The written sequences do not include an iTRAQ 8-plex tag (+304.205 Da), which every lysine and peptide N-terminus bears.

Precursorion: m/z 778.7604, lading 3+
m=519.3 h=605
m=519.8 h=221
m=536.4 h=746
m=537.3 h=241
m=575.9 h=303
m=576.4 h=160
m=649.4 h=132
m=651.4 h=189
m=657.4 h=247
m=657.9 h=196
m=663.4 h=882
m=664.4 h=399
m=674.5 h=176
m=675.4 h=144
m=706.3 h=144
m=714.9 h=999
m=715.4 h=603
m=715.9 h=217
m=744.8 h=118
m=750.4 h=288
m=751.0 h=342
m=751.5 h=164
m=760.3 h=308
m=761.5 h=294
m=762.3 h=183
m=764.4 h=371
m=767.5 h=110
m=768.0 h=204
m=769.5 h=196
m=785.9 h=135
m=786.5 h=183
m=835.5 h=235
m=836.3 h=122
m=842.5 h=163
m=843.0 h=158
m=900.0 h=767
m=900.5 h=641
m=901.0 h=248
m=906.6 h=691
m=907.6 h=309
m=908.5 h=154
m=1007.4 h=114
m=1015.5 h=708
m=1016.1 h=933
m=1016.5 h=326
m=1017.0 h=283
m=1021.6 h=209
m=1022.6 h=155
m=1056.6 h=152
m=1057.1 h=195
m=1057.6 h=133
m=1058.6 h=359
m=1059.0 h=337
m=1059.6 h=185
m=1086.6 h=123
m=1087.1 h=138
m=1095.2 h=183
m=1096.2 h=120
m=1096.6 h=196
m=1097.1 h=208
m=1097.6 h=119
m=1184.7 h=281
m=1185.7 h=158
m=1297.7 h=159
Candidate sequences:
- NKGEIYDAAIDLFTR (99%)
Formula: C91[13C]14H168N26[15N]2O31
Calculated monoisotopic mass: 2333.2841 Da
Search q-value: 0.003
Residues the ladder does not order: N1-E4, L12-R15
Fragment ions: 519.3 (b4²⁺ or y4-NH3), 536.4 (y4), 537.3 (y4 M+1), 575.9 (b5²⁺), 649.4 (y11²⁺), 651.4 (y5), 657.4 (b6²⁺), 714.9 (b7²⁺), 750.4 (b8²⁺), 764.4 (y6), 785.9 (b9²⁺), 835.5 (y7), 836.3 (y7 M+1), 842.5 (b10²⁺), 900.0 (b11²⁺), 906.6 (y8), 907.6 (y8 M+1), 1021.6 (y9), 1022.6 (y9 M+1), 1184.7 (y10), 1185.7 (y10 M+1), 1297.7 (y11)

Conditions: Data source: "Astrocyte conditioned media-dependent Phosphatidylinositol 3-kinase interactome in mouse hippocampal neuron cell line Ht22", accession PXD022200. Organism(s): Mus musculus. Recorded for this sample: strain: Ht22; material: cells; extract: PI3K p85 immunoprecipitate; mixed channels: astrocyte conditioned media x3, cell-free media x3, blocking-peptide negative control. Enzymatic digestion was performed using trypsin. Spectra from Orbitrap Fusion, fragmentation method CID. Low-resolution MS/MS; allow 0.5 m/z on fragment masses.